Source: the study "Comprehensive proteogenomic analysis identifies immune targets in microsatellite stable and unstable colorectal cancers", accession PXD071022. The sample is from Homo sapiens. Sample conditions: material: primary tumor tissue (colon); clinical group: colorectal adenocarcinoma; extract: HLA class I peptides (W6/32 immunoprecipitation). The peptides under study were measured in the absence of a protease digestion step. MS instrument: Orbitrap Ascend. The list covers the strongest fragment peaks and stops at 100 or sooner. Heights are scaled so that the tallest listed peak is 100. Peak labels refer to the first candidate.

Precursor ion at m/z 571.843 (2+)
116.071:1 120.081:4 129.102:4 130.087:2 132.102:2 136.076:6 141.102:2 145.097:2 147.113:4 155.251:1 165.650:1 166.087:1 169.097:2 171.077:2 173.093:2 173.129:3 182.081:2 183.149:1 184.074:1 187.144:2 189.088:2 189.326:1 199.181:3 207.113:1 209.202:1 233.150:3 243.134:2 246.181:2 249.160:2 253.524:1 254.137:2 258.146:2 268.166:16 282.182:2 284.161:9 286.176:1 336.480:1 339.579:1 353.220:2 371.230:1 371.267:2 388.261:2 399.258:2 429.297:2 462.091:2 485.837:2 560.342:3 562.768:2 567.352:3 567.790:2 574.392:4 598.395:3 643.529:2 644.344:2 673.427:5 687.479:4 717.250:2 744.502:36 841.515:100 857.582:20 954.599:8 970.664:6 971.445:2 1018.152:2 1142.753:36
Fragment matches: 147.113 (y1 +K), 388.261 (y3 +LQ), 560.342 (y5 +TA), 673.427 (y6 +L), 841.515 (y8 +PA), 954.599 (y9 +L), 189.088 (b2 +ST), 129.102 (y1-H2O), 130.087 (y1-NH3), 258.146 (y2-NH3), 371.230 (y3-NH3), 171.077 (b2-H2O), 284.161 (b3-H2O), 282.182 (int LPA), 567.352 (int PALTAL)
Hits: {"STLPALTALQK": 0.99}
Modifications: none | Theoretical neutral mass: 1141.6707 Da | Matched intensity: 42% | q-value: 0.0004
Probably co-isolated: ATLIGLSIKVK, charge 2, m/z 571.88; its peaks: 173.093 (b2), 246.181 (y2), 286.176 (b3), 399.258 (b4), 574.392 (y5), 687.479 (y6), 744.502 (y7), 857.582 (y8), 970.664 (y9)